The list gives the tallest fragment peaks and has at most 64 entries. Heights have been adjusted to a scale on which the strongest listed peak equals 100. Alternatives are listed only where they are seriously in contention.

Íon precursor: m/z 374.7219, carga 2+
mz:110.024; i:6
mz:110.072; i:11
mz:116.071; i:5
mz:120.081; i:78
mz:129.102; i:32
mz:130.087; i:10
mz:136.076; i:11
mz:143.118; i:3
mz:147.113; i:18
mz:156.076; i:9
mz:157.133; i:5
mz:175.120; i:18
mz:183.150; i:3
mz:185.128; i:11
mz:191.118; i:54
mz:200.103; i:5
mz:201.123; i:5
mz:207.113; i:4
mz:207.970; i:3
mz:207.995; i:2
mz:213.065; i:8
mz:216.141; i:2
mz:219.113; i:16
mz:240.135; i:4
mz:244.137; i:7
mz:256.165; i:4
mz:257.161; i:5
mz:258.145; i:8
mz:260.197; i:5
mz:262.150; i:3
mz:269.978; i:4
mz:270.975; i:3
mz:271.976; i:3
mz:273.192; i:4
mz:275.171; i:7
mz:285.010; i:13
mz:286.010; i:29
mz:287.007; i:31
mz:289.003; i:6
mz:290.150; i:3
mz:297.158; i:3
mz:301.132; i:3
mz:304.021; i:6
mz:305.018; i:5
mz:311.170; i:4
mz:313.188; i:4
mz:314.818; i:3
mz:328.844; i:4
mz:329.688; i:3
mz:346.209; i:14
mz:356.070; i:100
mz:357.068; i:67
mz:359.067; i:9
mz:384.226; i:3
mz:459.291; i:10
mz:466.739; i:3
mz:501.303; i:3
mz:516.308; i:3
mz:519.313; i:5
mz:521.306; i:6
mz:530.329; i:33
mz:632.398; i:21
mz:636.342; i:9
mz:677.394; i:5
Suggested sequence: AFALAQK
Posterior probability: 99%
Lower-ranked matches: -
Calculated mass: 747.4279 Da
Observed mass: 747.429 Da
Annotated peaks: 120.08 immonium F; 129.10 y1-18; 130.09 y1-17; 147.11 y1; 191.12 a2; 219.11 b2; 256.17 internal-ALA; 257.16 y2-18; 258.15 y2-17; 275.17 y2; 290.15 b3; 313.19 internal-LAQ; 346.21 y3; 384.23 internal-ALAQ; 459.29 y4; 530.33 y5; 677.39 y6

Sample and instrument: Proteins were cut into peptides with trypsin. Recorded with HCD fragmentation (instrument: Q Exactive).